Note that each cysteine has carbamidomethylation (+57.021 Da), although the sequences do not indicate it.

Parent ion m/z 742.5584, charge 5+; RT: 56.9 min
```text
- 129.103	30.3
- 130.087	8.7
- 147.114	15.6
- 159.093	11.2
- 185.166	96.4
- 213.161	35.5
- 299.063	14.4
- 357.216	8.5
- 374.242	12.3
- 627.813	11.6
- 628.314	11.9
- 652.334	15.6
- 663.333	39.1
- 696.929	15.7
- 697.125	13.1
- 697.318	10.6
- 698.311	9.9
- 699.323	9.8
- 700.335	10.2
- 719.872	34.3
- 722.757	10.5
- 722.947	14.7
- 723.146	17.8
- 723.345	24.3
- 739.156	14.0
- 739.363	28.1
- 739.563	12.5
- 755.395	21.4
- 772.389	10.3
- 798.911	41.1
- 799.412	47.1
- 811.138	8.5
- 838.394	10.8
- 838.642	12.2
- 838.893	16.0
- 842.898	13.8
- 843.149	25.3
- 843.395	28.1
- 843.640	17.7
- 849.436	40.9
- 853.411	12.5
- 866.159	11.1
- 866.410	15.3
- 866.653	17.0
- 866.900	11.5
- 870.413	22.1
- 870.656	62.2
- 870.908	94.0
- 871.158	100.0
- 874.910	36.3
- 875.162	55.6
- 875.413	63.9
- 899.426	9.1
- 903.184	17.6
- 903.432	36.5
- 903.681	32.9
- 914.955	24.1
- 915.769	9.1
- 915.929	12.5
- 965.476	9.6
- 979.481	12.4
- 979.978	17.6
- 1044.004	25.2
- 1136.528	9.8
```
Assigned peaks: {"147.114": "y1", "374.242": "y3", "652.334": "y5", "627.813": "y10(2+)", "663.333": "y11(2+)", "719.872": "y12(2+)", "755.395": "y13(2+)", "798.911": "y14(2+)", "849.436": "y15(2+)", "914.955": "y16(2+)", "979.481": "y17(2+)", "1044.004": "y18(2+)", "853.411": "y22(3+)", "213.161": "b2", "965.476": "b8", "698.311": "b11(2+)", "129.103": "y1-H2O", "130.087": "y1-NH3", "357.216": "y3-NH3", "185.166": "a2", "739.156": "parent-NH3(5+)", "159.093": "imm W", "628.314": "y10(2+) M+1", "739.363": "parent-NH3(5+) M+1", "739.563": "parent-NH3(5+) M+2", "799.412": "y14(2+) M+1", "979.978": "y17(2+) M+1"}
Assignment: VLQEDKDHWDEVKEEMTSALATMRVDYDQVK
Reliability: confident, 99%
Formula: C159H250N42O56S2; Precursor mass error: +2.9 ppm; Matched intensity: 42%; Backbone bonds with an ion: 16 of 30; Protein match: MAP kinase-activated protein kinase 3 (MAPKAPK3, Q16644); Location: 320-350; Taxon: Homo sapiens; Residues whose order the peaks leave open: V1-L2, Q3-H8, D10-E11, V12-K13, T22-D26, Y27-D28, Q29-V30

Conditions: Derived from Homo sapiens. enzyme=trypsin. These are HCD spectra.